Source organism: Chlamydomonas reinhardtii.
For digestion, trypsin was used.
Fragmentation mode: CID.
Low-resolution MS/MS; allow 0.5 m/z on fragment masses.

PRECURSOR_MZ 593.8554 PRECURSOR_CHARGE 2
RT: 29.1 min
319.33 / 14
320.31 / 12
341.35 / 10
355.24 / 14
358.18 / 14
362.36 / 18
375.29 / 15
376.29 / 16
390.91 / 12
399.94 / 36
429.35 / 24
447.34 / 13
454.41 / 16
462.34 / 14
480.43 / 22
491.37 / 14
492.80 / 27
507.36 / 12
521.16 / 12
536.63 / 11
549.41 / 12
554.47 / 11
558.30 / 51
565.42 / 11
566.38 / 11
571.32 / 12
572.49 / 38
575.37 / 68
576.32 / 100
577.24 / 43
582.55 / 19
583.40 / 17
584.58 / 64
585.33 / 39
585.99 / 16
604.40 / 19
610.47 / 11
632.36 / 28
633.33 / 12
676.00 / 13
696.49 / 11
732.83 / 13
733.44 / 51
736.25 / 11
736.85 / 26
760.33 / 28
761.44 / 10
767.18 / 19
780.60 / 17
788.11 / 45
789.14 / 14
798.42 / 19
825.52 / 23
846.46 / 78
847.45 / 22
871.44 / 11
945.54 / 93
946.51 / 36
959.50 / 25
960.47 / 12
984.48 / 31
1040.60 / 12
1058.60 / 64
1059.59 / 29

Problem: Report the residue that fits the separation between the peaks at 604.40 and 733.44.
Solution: The gap is 129.04, which matches glutamate (E), residue mass 129.04.

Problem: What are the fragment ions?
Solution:
362.36	y3+
491.37	y4+
604.40	y5+
733.44	y6+
846.46	y7+
945.54	y8+
1058.60	y9+
341.35	b3+
454.41	b4+
696.49	b6+
825.52	b7+
1040.60	b9+
565.42	b5-H2O+
584.58	precursor-H2O++
847.45	y7+ iso1
946.51	y8+ iso1
1059.59	y9+ iso1

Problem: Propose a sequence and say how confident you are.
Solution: KLVLELESQK (secure, 99%)

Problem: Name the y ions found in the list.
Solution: y3, y4, y5, y6, y7, y8 and y9.

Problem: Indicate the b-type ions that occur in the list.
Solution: b3, b4, b6, b7 and b9.